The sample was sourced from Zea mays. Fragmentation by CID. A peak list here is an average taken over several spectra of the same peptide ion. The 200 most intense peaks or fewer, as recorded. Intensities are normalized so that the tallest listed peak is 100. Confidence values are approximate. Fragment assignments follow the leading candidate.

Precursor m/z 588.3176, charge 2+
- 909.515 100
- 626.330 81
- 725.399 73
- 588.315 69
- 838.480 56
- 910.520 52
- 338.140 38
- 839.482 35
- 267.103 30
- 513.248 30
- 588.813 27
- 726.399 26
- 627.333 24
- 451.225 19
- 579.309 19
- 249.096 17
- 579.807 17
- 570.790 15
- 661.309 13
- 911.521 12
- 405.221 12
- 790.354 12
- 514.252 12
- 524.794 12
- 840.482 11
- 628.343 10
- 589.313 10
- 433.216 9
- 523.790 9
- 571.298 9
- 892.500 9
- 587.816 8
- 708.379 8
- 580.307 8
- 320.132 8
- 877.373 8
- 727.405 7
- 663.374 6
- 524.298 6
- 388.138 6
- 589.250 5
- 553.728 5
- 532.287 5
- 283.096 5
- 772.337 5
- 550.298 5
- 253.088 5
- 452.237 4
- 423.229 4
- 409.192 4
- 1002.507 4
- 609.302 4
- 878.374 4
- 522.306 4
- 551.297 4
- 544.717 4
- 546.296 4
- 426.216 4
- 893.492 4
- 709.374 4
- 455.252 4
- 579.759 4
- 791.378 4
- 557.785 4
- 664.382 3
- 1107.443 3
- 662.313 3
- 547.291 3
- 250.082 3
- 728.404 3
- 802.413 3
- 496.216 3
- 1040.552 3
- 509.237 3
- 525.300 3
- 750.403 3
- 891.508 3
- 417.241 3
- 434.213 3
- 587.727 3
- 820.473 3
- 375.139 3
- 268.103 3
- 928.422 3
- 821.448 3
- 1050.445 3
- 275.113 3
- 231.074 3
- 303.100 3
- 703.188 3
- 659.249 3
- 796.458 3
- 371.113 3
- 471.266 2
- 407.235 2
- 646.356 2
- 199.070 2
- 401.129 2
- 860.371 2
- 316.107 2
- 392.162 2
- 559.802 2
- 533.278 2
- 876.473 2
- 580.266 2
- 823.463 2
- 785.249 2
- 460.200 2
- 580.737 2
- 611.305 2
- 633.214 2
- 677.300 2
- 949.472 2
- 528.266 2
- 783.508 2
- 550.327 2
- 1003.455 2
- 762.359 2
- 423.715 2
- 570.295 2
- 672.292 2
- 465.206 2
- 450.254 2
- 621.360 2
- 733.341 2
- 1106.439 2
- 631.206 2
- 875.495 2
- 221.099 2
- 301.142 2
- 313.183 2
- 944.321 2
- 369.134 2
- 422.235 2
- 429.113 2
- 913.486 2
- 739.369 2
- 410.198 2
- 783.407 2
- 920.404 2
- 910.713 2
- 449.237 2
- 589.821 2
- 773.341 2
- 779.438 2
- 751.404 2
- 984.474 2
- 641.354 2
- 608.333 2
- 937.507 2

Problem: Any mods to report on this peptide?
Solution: No, none.

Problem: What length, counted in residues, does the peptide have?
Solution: It has 10 residues.

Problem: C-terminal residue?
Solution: Arginine, i.e. R.

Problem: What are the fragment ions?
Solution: y3 (426.216) | y4 (513.248) | y5 (626.330) | y6 (725.399) | y7 (838.480) | y8 (909.515) | y9++ (523.790) | b2 (267.103) | b3 (338.140) | b4 (451.225) | b5 (550.298) | b6 (663.374) | b7 (750.403) | y3-NH3 (409.192) | y4-NH3 (496.216) | y5-NH3 (609.302) | y6-NH3 (708.379) | y7-H2O (820.473) | y7-NH3 (821.448) | y8-H2O (891.508) | y8-NH3 (892.500) | b2-H2O (249.096) | b3-H2O (320.132) | b4-H2O (433.216) | b5-H2O (532.287) | b9-NH3 (984.474) | a4 (423.229) | p-H2O++ (579.309) | p++ (588.315) | b2 isotope (268.103) | y3-NH3 isotope (410.198) | b4-H2O isotope (434.213) | y4 isotope (514.252) | y9++ isotope (524.298) | p-H2O++ isotope (579.807) | p-H2O++ 2nd isotope (580.307) | p++ isotope (588.813) | p++ 2nd isotope (589.313) | p++ 3rd isotope (589.821) | y5 isotope (627.333) | y5 2nd isotope (628.343) | b6 isotope (664.382) | y6-NH3 isotope (709.374) | y6 isotope (726.399) | y6 2nd isotope (727.405) | y6 3rd isotope (728.404) | b7 isotope (751.404) | y7 isotope (839.482) | y7 2nd isotope (840.482) | y8-NH3 isotope (893.492) | y8 isotope (910.520) | y8 2nd isotope (911.521)

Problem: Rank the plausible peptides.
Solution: EHALVISNHR
Match confidence: 99%

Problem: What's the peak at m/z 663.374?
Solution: The identity of the m/z 663.374 peak is b6: the first 6 residues (EHALVI), charge 1+.

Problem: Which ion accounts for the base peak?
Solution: Ion: y8. m/z: 909.515. Corresponds to the last 8 residues (ALVISNHR), charge 1+.

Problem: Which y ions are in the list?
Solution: y3, y4, y5, y6, y7, y8 and y9.

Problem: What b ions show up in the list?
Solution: b2, b3, b4, b5, b6 and b7.